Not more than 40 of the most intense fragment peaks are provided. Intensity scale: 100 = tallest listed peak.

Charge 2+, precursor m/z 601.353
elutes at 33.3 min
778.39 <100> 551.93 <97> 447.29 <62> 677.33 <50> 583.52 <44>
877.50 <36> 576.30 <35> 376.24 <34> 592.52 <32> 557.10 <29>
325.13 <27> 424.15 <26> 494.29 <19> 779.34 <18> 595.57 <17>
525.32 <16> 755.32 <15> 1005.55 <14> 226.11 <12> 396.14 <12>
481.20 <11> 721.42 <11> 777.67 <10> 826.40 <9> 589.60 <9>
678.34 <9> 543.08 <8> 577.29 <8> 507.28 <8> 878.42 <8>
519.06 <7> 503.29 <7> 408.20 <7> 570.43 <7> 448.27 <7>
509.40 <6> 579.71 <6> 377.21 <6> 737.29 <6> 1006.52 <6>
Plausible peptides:
* VPQVTTEAK(+229.16) | 99%
Chemical formula: C50[13C]4H93N12[15N]O17 | Matched intensity: 77% | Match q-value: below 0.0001 | Protein: Cell cycle exit and neuronal differentiation protein 1 (CEND1, Q8N111) | Organism: Homo sapiens | Neutral mass: 1200.691 Da | Order taken from the database: none
Peak annotations:
778.39 <100>[y5] 551.93 <97>[y8²⁺] 447.29 <62>[y2] 677.33 <50>[y4] 583.52 <44>[?]
877.50 <36>[y6] 576.30 <35>[y3] 376.24 <34>[y1] 592.52 <32>[prec-H2O²⁺] 557.10 <29>[?]
325.13 <27>[b3] 424.15 <26>[b4] 494.29 <19>[y7-H2O²⁺] 779.34 <18>[y5 isotope] 595.57 <17>[?]
525.32 <16>[b5] 755.32 <15>[b7] 1005.55 <14>[y7] 226.11 <12>[?] 396.14 <12>[?]
481.20 <11>[?] 721.42 <11>[?] 777.67 <10>[?] 826.40 <9>[b8] 589.60 <9>[?]
678.34 <9>[y4 isotope] 543.08 <8>[?] 577.29 <8>[y3 isotope] 507.28 <8>[b5-H2O] 878.42 <8>[y6 isotope]
519.06 <7>[?] 503.29 <7>[y7²⁺] 408.20 <7>[?] 570.43 <7>[?] 448.27 <7>[y2 isotope]
509.40 <6>[?] 579.71 <6>[?] 377.21 <6>[y1 isotope] 737.29 <6>[b7-H2O] 1006.52 <6>[y7 isotope]

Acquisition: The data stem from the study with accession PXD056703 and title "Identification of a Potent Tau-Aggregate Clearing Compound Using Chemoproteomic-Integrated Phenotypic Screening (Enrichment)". The sample is from Homo sapiens. Sample details: strain: SH-SY5Y; material: cell lysate; extract: streptavidin enrichment of probe-labelled proteins. The digestion used trypsin. Instrument = Orbitrap Fusion Lumos; fragmentation = CID. The fragment scans are low resolution (about ±0.5 m/z).